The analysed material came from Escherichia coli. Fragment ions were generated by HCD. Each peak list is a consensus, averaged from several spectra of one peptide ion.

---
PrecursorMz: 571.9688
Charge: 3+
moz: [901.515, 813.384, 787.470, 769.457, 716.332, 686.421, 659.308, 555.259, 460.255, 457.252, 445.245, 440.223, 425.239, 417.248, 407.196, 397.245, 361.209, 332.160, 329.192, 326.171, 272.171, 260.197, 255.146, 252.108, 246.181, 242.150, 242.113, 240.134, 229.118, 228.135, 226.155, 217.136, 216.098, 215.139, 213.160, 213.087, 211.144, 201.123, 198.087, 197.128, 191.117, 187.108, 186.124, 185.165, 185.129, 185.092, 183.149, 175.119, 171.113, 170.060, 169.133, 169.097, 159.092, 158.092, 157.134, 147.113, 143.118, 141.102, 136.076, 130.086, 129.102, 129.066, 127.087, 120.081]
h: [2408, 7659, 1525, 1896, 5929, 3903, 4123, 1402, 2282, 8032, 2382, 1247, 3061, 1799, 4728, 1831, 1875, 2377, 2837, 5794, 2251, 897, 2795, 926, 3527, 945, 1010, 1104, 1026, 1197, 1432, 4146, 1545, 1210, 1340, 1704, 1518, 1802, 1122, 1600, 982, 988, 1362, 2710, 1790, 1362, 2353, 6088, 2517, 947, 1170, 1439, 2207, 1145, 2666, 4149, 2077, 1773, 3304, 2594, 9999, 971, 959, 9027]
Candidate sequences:
1. KPSFLITNPGSN(deam)QGPR 99%
Modifications: deamidation on N12
Bonds covered: 11 of 15
Protein match: Alkyl hydroperoxide reductase subunit F (ahpF, P35340)
Protein positions: 62-77
Stretches of unproven order: K1-P2, S3-F4, S11-N12
Fragment assignments: 120.081 = imm F | 158.092 = y1-NH3 | 175.119 = y1 | 185.092 = internal-PS | 197.128 = internal-IT-H2O | 198.087 = internal-TN-H2O | 215.139 = internal-IT | 216.098 = internal-TN | 226.155 = b2 | 242.113 = internal-PGS | 255.146 = y2-NH3 | 272.171 = y2 | 329.192 = y3 | 332.160 = internal-PSF | 407.196 = y8++ | 440.223 = y4-NH3 | 445.245 = internal-PSFL | 457.252 = y4 | 460.255 = b4 | 659.308 = y6 | 686.421 = b6 | 716.332 = y7 | 769.457 = b7-H2O | 787.470 = b7 | 813.384 = y8 | 901.515 = b8